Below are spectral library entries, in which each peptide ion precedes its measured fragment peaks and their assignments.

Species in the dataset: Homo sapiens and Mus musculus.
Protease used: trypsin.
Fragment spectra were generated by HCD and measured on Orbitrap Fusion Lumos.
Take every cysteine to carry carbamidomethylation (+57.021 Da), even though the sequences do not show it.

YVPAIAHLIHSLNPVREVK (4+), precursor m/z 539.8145
141.102	15	int PA-CO
147.113	8	y(1)
169.097	19	int PA
178.281	13	?
235.144	100	a(2)
246.181	10	y(2)
263.139	20	b(2)
282.181	10	int PAI
370.180	6	?
470.772	8	?
474.281	41	y(17)++++
474.531	54	y(17)++++ M+1
490.277	8	int PAIAH
576.008	14	y(15)+++
576.342	18	y(15)+++ M+1
584.334	10	?
589.834	15	y(10)++
599.687	16	y(16)+++
603.360	10	int PAIAHL
626.367	9	?
632.038	67	y(17)+++
632.372	96	y(17)+++ M+1
634.846	8	?
635.096	15	?
635.346	14	?
646.377	9	y(11)++
702.918	9	y(12)++
716.444	7	?
727.445	21	y(6)
771.448	17	y(13)++
806.965	20	y(14)++
825.467	9	?
841.487	17	y(7)
863.507	14	y(15)++
899.025	9	y(16)++
899.527	15	y(16)++ M+1
924.471	8	?
949.477	7	?
967.488	7	?
1041.601	10	y(9)
Reliability: 0.99

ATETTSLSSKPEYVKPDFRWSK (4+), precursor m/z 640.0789
145.097	36	a(2)
155.081	21	b(2)-H2O
173.092	29	b(2)
178.276	13	?
203.102	21	int TT
231.097	16	int TE
284.124	21	b(3)-H2O
362.201	21	y(5)++
468.241	24	y(7)++
618.656	14	y(15)+++
635.827	16	precursor-NH3++++
656.351	13	y(16)+++
656.686	18	y(16)+++ M+1
685.361	32	y(17)+++
700.015	13	?
719.044	32	y(18)+++
719.378	50	y(18)+++ M+1
723.393	31	y(5)
747.056	13	?
749.038	18	?
752.727	41	y(19)+++
753.060	84	y(19)+++ M+1
776.402	41	y(12)++
784.068	14	?
789.737	24	?
790.071	42	?
794.424	17	?
795.741	50	y(20)+++
796.075	80	y(20)+++ M+1
829.757	14	?
858.946	38	?
859.468	14	?
883.964	15	y(14)++
887.457	14	?
927.480	47	y(15)++
935.473	100	y(7)
984.022	18	y(16)++
1027.538	22	y(17)++
1063.567	15	y(8)
1078.062	12	y(18)++
Reliability: 0.99

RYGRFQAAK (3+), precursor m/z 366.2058
145.097	12	y(3)++
147.113	63	y(1)
172.043	18	?
173.128	93	?
178.278	45	?
180.102	14	?
184.072	17	?
201.124	12	y(2)-NH3
218.150	11	y(2)
262.003	74	?
262.140	49	?
294.161	26	?
301.187	51	?
302.150	12	?
302.624	29	?
314.159	12	?
319.199	17	?
323.164	100	?
327.683	12	?
333.215	15	?
343.677	16	?
349.199	16	a(3)
357.666	32	?
358.158	17	?
361.208	41	?
390.717	17	?
404.261	12	?
404.714	26	b(6)++
426.236	87	?
432.282	14	?
440.234	21	b(7)++
461.754	55	?
474.292	17	?
475.753	18	b(8)++
484.759	13	?
530.294	45	?
533.304	20	?
587.316	14	?
604.240	14	?
654.357	71	?
Reliability: 0.98

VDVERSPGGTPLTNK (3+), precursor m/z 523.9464
147.113	4	y(1)
169.097	11	?
187.108	18	a(2)
215.103	23	b(2)
261.156	10	y(2)
286.674	22	y(5)++
362.204	14	y(3)
442.746	3	y(9)++
475.289	5	y(4)
497.235	4	?
497.486	5	?
554.331	3	y(5)-H2O
555.314	3	y(5)-NH3
564.313	7	y(11)++
572.341	38	y(5)
619.829	6	y(12)-H2O++
624.333	6	?
628.834	28	y(12)++
669.363	13	y(13)-H2O++
678.369	85	y(13)++
683.349	3	?
685.328	3	?
686.346	6	b(6)
726.877	18	y(14)-H2O++
735.882	100	y(14)++
756.400	3	?
784.396	9	?
787.430	5	y(8)
798.375	3	?
881.413	3	?
884.484	4	y(9)
897.443	9	b(9)
899.423	13	?
971.511	3	y(10)
980.480	3	b(10)-H2O
994.532	5	?
998.491	9	b(10)
1095.579	3	?
1109.559	5	?
1210.609	5	?
Reliability: 0.99

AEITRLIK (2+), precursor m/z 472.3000
147.113	30	y(1)
155.082	10	?
173.092	42	a(2)
178.053	3	?
201.087	40	b(2)
215.139	4	int IT
244.166	6	?
260.197	8	y(2)
286.164	5	b(5)++
328.708	6	?
342.706	5	b(6)++
372.261	30	y(6)++
374.229	3	?
385.250	5	?
401.302	4	?
427.777	10	y(7)-H2O++
436.782	21	y(7)++
463.295	4	precursor-H2O++
484.324	4	int ITRL
502.335	4	?
529.382	8	y(4)
569.413	4	?
571.320	18	b(5)
575.310	4	?
597.408	7	?
612.419	5	y(5)-H2O
613.404	4	y(5)-NH3
615.419	9	?
630.429	55	y(5)
656.409	9	a(6)
684.403	40	b(6)
725.502	7	y(6)-H2O
726.487	5	y(6)-NH3
743.513	100	y(6)
747.451	8	?
769.492	21	a(7)
797.487	45	b(7)
815.497	4	?
854.544	4	y(7)-H2O
872.555	13	y(7)
Reliability: 0.99